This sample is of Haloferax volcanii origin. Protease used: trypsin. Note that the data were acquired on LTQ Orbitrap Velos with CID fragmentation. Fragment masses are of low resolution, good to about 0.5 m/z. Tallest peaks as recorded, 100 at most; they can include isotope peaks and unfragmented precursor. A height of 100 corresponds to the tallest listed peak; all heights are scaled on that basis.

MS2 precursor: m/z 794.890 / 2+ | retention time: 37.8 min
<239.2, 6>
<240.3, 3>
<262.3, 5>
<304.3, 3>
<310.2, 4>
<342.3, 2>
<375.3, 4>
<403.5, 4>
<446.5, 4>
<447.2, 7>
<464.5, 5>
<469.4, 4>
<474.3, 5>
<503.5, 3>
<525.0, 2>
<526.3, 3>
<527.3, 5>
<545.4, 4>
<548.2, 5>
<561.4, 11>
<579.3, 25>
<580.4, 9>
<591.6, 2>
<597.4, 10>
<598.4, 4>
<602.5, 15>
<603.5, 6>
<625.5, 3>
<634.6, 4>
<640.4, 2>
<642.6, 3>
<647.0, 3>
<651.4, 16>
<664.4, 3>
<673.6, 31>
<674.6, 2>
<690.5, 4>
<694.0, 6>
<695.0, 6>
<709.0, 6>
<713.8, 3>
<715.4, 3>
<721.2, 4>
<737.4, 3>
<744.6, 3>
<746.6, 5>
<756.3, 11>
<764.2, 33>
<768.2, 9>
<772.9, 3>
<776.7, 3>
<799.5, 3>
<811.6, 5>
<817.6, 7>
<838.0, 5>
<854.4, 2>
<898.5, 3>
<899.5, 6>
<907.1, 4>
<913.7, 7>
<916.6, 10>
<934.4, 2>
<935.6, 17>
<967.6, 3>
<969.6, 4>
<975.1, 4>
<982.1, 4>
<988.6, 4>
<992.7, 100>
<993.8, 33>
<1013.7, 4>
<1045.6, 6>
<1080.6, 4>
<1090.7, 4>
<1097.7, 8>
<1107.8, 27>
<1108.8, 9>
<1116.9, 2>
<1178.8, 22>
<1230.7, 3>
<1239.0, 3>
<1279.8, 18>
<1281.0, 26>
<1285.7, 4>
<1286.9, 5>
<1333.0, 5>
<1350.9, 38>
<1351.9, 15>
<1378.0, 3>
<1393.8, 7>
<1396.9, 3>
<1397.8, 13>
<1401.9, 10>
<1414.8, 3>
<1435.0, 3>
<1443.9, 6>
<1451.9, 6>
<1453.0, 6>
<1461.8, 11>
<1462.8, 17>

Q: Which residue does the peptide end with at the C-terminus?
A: R = arginine.

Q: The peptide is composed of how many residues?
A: Its length is 16 residues.

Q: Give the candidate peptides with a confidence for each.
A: HTATADGYVAGAAVER 0.99

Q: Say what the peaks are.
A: y2 (304.3) | y3 (403.5) | y6 (602.5) | y7 (673.6) | y9 (935.6) | y10 (992.7) | y11 (1107.8) | y12 (1178.8) | y13 (1279.8) | y14 (1350.9) | y15 (1451.9) | b6 (597.4) | b8 (817.6) | b9 (916.6) | b14 (1285.7) | b15 (1414.8) | y11-17 (1090.7) | b5-18 (464.5) | b6-18 (579.3) | b8-18 (799.5) | b9-18 (898.5) | b10-18 (969.6) | b12-18 (1097.7) | b15-18 (1396.9) | b15-17 (1397.8) | b6-18 13C (580.4) | b6 13C (598.4) | y6 13C (603.5) | y7 13C (674.6) | y10 13C (993.8) | y11 13C (1108.8) | y14 13C (1351.9) | y15 13C (1453.0)